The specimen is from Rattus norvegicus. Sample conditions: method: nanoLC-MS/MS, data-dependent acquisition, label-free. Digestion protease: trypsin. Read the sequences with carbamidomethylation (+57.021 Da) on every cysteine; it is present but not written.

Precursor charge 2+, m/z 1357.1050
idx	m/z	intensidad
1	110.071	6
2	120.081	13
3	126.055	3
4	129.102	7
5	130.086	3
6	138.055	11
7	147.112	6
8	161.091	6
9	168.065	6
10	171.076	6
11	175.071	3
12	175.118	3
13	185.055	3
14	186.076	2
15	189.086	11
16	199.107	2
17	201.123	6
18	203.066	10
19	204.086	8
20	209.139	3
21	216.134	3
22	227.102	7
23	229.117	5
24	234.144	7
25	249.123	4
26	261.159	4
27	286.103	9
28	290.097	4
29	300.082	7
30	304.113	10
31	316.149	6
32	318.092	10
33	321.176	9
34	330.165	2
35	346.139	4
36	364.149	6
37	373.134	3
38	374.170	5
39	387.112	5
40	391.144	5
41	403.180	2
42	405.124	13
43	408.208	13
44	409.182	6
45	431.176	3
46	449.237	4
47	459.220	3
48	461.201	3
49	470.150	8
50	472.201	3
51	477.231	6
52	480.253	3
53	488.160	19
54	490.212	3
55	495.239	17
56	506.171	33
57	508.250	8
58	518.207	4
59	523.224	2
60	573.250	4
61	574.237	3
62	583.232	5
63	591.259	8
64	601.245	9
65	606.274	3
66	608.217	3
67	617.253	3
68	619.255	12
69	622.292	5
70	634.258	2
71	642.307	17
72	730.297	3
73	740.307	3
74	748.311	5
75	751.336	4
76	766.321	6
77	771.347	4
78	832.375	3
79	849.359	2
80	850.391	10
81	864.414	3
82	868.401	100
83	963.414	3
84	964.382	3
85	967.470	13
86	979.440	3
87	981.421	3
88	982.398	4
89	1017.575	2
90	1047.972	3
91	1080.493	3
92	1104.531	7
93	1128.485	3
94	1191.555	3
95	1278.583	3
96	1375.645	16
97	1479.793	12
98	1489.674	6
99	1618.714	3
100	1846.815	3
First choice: TSDSDIFTDIENPSSHVPEFSSSSK - almost certain
PTMs: none | Elemental formula: C115H173N29O47 | Monoisotopic mass: 2712.2039 Da | Precursor error: -3.1 ppm | Matched intensity: 79% | Precursor neutral mass: 2712.195 Da
Peak identities: y8 = 868.40, b5 = 506.17, b5-H2O = 488.16, y5 = 495.24, y6 = 642.31, y13 = 1375.65, y4 = 408.21, y9 = 967.47, Imm-F = 120.08, internal SDSD = 405.12, b6 = 619.26, b2 = 189.09, y8-H2O = 850.39, b3 = 304.11, internal DSD = 318.09, internal SD = 203.07, b3-H2O = 286.10, b6-H2O = 601.25, y3 = 321.18, a6 = 591.26, internal PSSHV = 508.25, internal PE = 227.10, y1-H2O = 129.10, y2 = 234.14, y10 = 1104.53, internal DSD-H2O = 300.08, Imm-H = 110.07, internal FTD = 364.15, y5-H2O = 477.23, y1 = 147.11, internal DI-CO = 201.12, b2-H2O = 171.08, a2 = 161.09, internal PSSH = 409.18, internal SDI = 316.15, b7 = 766.32, y14 = 1489.67, internal DI = 229.12, b7-H2O = 748.31, internal PEF = 374.17, b4 = 391.14, b9 = 982.40, internal FTD-H2O = 346.14, internal FT = 249.12, internal SDS = 290.10, internal IF = 261.16, y7 = 771.35, internal DSDI = 431.18, y15 = 1618.71, y1-NH3 = 130.09, internal PEFS = 461.20, internal SD-H2O = 185.06, b4-H2O = 373.13, y11 = 1191.56, y2-H2O = 216.13, b18-NH3^2 = 963.41, b9-H2O = 964.38, y12 = 1278.58, internal DIEN = 472.20, internal SS = 175.07, y19^2 = 1047.97, b8-H2O = 849.36, internal TDI = 330.17, internal PE-CO = 199.11